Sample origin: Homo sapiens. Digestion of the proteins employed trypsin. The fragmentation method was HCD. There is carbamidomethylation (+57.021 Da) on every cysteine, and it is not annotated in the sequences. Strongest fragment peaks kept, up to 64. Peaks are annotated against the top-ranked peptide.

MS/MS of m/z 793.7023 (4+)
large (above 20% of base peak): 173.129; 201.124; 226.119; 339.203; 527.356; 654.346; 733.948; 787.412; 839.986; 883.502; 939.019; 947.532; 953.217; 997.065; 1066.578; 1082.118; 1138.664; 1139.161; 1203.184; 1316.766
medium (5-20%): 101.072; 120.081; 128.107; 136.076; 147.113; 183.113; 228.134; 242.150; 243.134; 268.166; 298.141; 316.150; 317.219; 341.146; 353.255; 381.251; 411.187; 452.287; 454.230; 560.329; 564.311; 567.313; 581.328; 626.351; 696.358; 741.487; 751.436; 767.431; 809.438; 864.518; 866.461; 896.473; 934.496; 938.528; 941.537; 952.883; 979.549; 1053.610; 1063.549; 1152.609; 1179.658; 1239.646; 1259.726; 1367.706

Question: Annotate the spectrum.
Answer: 147.113: y1 +K, 317.219: y3 +GI, 527.356: y5 +PL, 741.487: y7 +TI, 733.948: y13++, 839.986: y15++ +PD, 560.329: y15+++, 883.502: y16++ +S, 947.532: y17++ +Q, 997.065: y18++ +V, 1053.610: y19++ +L, 1082.118: y20++ +G, 1138.664: y21++ +L, 1203.184: y22++ +E, 1259.726: y23++ +L, 952.883: y26+++ +PQL, 201.124: b2 +VT, 316.150: b3 +D, 654.346: b6 +PQL, 767.431: b7 +L, 896.473: b8 +E, 1066.578: b10 +LG, 1179.658: b11 +L, 938.528: y17-H2O++, 939.019: y17-NH3++, 183.113: b2-H2O, 298.141: b3-H2O, 173.129: a2, 626.351: a6, 226.119: internal PQ, 228.134: internal VQ, 242.150: internal QL, 243.134: internal LE, 268.166: internal PLG, 339.203: internal PQL, 341.146: internal DPQ, 381.251: internal IPLG, 452.287: internal PQLL, 454.230: internal DPQL, 581.328: internal PQLLE, 101.072: immonium Q, 136.076: immonium Y, 953.217: y26+++ M+1, 1139.161: y21++ M+1

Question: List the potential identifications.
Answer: VTDPQLLELGLVQSPDGHRLYVTIPLGIK, probability 99%

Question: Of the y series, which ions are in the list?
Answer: y1, y3, y5, y7, y13, y15, y16, y17, y18, y19, y20, y21, y22, y23 and y26.